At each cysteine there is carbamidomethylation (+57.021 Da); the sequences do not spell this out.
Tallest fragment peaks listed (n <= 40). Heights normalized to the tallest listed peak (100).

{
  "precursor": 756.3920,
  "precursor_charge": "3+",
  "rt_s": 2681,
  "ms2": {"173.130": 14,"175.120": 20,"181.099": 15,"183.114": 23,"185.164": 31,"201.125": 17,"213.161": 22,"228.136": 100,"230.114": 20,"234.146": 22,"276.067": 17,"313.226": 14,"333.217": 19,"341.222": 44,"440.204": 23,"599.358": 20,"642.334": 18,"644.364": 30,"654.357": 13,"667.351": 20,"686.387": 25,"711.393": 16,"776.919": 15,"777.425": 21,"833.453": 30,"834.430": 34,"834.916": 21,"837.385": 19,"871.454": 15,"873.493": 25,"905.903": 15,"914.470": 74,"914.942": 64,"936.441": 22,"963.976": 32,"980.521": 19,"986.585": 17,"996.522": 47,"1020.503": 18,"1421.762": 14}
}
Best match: GAVLVCDMSSNFLSK(me)PVDVSK (85%)
Elemental formula: C98H163N25O32S2
Monoisotopic mass: 2266.1337 Da
Mass error: +9.0 ppm
Bond coverage: 10 of 20
From protein: Phosphoserine aminotransferase (PSAT1, Q9Y617)
Protein positions: 170-190
Organism: Homo sapiens
Neutral mass: 2266.154 Da
Order taken from the database: G1-V3, V5-C6, S9-F12, S14-K15, P16-D18, S20-K21
Annotated peaks:
m/z 228.136: b3
m/z 234.146: y2
m/z 313.226: a4
m/z 333.217: y3
m/z 341.222: b4
m/z 644.364: y6
m/z 711.393: y13^2+
m/z 776.919: y14^2+
m/z 777.425: y14^2+ M+1
m/z 834.430: y15^2+
m/z 873.493: y8
m/z 963.976: y17^2+
m/z 986.585: y9
m/z 1020.503: y18^2+
m/z 1421.762: y13

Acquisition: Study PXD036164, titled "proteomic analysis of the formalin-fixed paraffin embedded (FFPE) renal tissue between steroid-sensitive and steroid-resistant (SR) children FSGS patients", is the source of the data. Biological source: Homo sapiens. The sample: material: kidney biopsy, formalin-fixed paraffin-embedded; clinical group: focal segmental glomerulosclerosis (children). The digesting enzyme was trypsin. Setup: Q Exactive HF, HCD.